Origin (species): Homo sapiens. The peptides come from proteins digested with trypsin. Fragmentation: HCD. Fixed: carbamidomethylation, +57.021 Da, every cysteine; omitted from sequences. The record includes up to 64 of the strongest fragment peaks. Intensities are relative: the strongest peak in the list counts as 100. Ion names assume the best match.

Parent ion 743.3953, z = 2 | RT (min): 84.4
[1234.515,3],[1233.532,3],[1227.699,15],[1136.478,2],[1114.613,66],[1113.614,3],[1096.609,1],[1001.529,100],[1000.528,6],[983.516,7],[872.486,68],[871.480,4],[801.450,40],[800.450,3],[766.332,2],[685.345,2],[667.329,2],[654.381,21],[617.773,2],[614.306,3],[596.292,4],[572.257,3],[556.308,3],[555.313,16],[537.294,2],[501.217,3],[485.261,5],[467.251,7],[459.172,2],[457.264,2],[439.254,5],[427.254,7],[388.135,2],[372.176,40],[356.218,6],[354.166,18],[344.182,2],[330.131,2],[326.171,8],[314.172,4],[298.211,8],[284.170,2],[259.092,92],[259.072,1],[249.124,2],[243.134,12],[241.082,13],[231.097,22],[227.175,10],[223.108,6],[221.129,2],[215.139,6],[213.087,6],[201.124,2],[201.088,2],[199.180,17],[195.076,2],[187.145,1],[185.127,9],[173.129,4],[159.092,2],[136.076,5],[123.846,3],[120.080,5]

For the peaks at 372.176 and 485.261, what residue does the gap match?
For a gap of 113.085, the match is leucine or isoleucine (L/I), with residue mass 113.084.

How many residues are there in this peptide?
Length: 12 residues.

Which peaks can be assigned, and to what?
ion	m/z
y1+	185.13
y2+	298.21
y3+	427.25
y4+	555.31
y5+	654.38
y6+	801.45
y7+	872.49
y8+	1001.53
y9+	1114.61
y10+	1227.70
b2+	259.09
b3+	372.18
b4+	485.26
b5+	614.31
b6+	685.35
y4-H2O+	537.29
y8-H2O+	983.52
y9-H2O+	1096.61
b2-H2O+	241.08
b3-H2O+	354.17
b4-H2O+	467.25
b5-H2O+	596.29
b6-H2O+	667.33
a2+	231.10
a3+	344.18
a4+	457.26
II-CO internal	199.18
EA internal	201.09
EI-CO internal	215.14
II internal	227.18
EI internal	243.13
IEA internal	314.17
EII internal	356.22
Imm-F	120.08
y4+ isotope	556.31

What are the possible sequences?
EEIIEAFVQELR[Label:13C(6)15N(4)] 99%